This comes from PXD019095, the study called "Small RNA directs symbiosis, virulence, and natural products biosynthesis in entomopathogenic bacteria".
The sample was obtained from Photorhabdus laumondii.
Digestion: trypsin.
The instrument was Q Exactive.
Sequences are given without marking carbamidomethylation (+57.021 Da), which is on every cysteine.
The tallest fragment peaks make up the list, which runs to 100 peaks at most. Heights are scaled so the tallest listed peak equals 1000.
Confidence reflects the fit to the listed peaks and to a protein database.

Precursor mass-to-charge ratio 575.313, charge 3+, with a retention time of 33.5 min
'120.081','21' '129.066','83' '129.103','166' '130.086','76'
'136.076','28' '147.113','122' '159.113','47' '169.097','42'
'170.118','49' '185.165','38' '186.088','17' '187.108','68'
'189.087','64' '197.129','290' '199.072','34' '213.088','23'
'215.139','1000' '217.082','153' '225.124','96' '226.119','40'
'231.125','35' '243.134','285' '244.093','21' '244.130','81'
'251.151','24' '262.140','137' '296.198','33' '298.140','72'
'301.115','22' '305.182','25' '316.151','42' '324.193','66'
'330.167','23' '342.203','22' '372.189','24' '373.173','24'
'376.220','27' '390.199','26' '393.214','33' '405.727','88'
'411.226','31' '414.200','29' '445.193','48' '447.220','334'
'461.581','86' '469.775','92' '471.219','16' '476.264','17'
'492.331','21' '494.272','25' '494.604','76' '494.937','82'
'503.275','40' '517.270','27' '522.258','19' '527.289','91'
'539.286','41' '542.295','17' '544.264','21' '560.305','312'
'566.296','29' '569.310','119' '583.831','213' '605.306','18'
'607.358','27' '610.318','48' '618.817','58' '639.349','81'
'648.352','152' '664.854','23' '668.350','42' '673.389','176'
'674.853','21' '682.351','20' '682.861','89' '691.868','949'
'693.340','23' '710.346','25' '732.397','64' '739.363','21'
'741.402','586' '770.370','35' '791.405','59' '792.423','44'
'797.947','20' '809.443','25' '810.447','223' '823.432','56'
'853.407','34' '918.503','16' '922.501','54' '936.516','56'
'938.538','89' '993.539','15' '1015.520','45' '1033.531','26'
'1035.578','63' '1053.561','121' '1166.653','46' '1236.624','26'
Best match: EIVSELDKHIIGQDK
Match probability: 99%
Mods: none
Chemical formula: C75H126N20O26
Cleavages seen: 14 of 14
Protein: ATP-dependent protease ATPase subunit HslU (hslU, Q7MYC1)
Protein positions: 8-22
Protein's organism: Photorhabdus laumondii
Observed mass: 1722.917 Da
Ion assignments:
mz,ion
147.11,y1
262.14,y2
390.20,y3
447.22,y4
560.31,y5
673.39,y6
810.45,y7
405.73,y7 2+
938.54,y8
469.78,y8 2+
1053.56,y9
527.29,y9 2+
1166.65,y10
583.83,y10 2+
648.35,y11 2+
691.87,y12 2+
461.58,y12 3+
741.40,y13 2+
494.60,y13 3+
797.95,y14 2+
243.13,b2
342.20,b3
129.10,y1-H2O
130.09,y1-NH3
244.13,y2-H2O
372.19,y3-H2O
373.17,y3-NH3
542.30,y5-H2O
682.86,y12-H2O 2+
732.40,y13-H2O 2+
225.12,b2-H2O
324.19,b3-H2O
411.23,b4-H2O
1033.53,b9-H2O
517.27,b9-H2O 2+
215.14,a2
569.31,p-H2O 3+
159.11,internal VS-CO
169.10,internal VS-H2O
186.09,internal GQ
187.11,internal VS
189.09,internal SE-CO
199.07,internal SE-H2O
217.08,internal SE
244.09,internal QD
251.15,internal HI
298.14,internal VSE-H2O
301.12,internal GQD
316.15,internal VSE
330.17,internal SEL
414.20,internal IGQD
445.19,internal SELD
492.33,internal KHII
494.27,internal LDKH
494.94,y13 3+ iso1